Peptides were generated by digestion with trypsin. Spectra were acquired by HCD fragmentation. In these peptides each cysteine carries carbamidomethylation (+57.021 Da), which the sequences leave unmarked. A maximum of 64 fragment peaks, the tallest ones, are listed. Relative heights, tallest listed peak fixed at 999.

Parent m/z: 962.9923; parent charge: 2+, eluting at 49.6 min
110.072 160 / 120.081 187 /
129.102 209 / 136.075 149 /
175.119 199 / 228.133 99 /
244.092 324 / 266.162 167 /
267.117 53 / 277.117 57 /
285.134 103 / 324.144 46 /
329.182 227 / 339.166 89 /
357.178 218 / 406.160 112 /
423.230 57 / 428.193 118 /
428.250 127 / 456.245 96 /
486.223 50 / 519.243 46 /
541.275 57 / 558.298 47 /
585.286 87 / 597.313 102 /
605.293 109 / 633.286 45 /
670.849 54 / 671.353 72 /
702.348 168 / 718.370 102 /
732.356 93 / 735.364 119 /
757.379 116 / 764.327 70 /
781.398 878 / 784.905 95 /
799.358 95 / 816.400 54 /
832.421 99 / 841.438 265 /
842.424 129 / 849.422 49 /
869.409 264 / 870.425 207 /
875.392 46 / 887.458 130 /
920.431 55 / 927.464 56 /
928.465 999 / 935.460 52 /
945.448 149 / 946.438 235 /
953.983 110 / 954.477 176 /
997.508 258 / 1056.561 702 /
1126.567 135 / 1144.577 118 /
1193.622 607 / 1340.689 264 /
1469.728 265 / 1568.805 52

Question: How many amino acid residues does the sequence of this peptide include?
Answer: It has 16 residues.

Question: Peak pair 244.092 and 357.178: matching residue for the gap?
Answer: The residue mass of leucine or isoleucine (L/I) is 113.084, which matches the gap of 113.086.

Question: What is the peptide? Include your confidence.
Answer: AGDLVEFHKFPNFTFR - 99%

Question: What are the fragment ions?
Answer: 110.072 [Imm-H], 120.081 [Imm-F], 175.119 [y1], 244.092 [b3], 266.162 [internal-HK], 277.117 [internal-EF], 285.134 [internal-FH], 329.182 [a4], 339.166 [b4-H2O], 357.178 [b4], 423.230 [y3], 428.250 [a5], 456.245 [b5], 585.286 [b6], 597.313 [y9²⁺], 670.849 [y10²⁺], 671.353 [y10²⁺ isotope], 732.356 [b7], 735.364 [y11²⁺], 781.398 [y6], 784.905 [y12²⁺], 841.438 [y13²⁺], 869.409 [b8], 927.464 [y15²⁺], 928.465 [y7], 953.983 [precursor-H2O²⁺], 954.477 [precursor-NH3²⁺], 997.508 [b9], 1056.561 [y8], 1126.567 [b10-H2O], 1144.577 [b10], 1193.622 [y9], 1340.689 [y10], 1469.728 [y11], 1568.805 [y12]

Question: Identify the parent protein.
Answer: Ectonucleotide pyrophosphatase/phosphodiesterase family member 7 (ENPP7, Q6UWV6), residues 256 to 271.